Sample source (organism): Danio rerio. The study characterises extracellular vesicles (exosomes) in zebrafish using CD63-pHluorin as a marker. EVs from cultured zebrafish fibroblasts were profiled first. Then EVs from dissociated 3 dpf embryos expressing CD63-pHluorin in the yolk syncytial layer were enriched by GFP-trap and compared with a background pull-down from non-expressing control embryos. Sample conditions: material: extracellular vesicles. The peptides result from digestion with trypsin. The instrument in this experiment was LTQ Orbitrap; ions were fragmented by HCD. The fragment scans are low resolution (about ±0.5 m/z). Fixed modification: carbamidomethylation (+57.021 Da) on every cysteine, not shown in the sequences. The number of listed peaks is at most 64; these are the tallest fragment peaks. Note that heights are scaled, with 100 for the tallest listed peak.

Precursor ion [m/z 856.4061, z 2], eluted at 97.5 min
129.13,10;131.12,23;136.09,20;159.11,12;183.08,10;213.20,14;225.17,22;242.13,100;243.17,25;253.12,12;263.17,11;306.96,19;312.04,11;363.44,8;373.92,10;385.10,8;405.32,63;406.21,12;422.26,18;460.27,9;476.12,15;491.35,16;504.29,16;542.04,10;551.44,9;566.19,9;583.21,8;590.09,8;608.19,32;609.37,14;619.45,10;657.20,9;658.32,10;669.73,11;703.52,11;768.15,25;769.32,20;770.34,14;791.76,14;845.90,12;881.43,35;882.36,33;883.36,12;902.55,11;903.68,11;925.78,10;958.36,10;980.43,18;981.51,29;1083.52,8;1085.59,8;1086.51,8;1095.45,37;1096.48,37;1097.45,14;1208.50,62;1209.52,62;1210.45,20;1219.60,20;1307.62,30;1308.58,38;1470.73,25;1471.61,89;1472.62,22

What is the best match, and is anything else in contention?
IQYVLDVLCGEDCK
Estimated confidence: 0.99
Next best: none

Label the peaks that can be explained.
y1-H2O at 129.13, Y immonium at 136.09, b2-NH3 at 225.17, b2 at 242.13, y2 at 306.96, b3 at 405.32, b3 iso1 at 406.21, y3 at 422.26, b4 at 504.29, y4 at 551.44, y5 at 608.19, y5 iso1 at 609.37, y6 at 768.15, y7 at 881.43, y8 at 980.43, b9-H2O at 1086.51, y9 at 1095.45, y10 at 1208.50, y11 at 1307.62, y12 at 1470.73

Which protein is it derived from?
Si:ch211-286o17.1 (si:ch211-286o17.1, A0A0R4IT40), residues 129 to 142.

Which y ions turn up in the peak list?
y2, y3, y4, y5, y6, y7, y8, y9, y10, y11 and y12.

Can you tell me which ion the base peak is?
At m/z 242.13: b2, corresponding to the first 2 residues (IQ), charge 1+.